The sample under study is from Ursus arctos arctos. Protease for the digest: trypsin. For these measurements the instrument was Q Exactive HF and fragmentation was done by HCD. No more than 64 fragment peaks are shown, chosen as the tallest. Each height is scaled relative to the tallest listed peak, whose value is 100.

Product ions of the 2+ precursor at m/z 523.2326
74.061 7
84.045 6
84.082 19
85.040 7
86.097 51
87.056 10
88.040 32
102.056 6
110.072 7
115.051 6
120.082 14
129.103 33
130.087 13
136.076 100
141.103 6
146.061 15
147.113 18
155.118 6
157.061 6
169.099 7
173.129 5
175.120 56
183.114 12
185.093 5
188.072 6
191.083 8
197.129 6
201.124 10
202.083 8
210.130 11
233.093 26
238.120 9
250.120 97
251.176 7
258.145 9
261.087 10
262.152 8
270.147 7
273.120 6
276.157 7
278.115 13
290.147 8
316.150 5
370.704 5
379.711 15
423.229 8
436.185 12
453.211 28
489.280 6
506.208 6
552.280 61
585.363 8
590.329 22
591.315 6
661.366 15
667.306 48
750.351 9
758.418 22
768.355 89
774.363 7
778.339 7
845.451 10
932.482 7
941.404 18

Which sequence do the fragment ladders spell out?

For the precursor at m/z 523.2326 in charge state 2+, the neutral mass is 1044.451 Da.

Beginning at water plus a proton (19.018), read the y ions from the C-terminus:
y1 175.120: +156.102 = R
y2 290.147: +115.027 = D
y3 453.211: +163.064 = Y
y4 552.280: +99.069 = V
y5 667.306: +115.026 = D
y6 768.355: +101.049 = T
Step from the final y ion to the whole peptide (MH+): 277.10 = a mass that would fit N + Y

So far the sequence reads [gap 277.10]TDVYDR, with masses in place of the unread parts.

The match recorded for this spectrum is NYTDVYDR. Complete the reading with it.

277.10 = NY (calculated 277.106)
Calculated mass 1044.451 Da; observed 1044.451 Da.

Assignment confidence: 99%
Ions assigned: imm. Y (136.076), a2 (250.120), y6 (768.355), y4 (552.280), y1 (175.120), y5 (667.306), imm. D (88.040), y3 (453.211), b2 (278.115), y3-NH3 (436.185), a1 (87.056), b2-NH3 (261.087), y6-H2O (750.351), y2 (290.147), imm. T (74.061), y2-NH3 (273.120), TDV internal (316.150)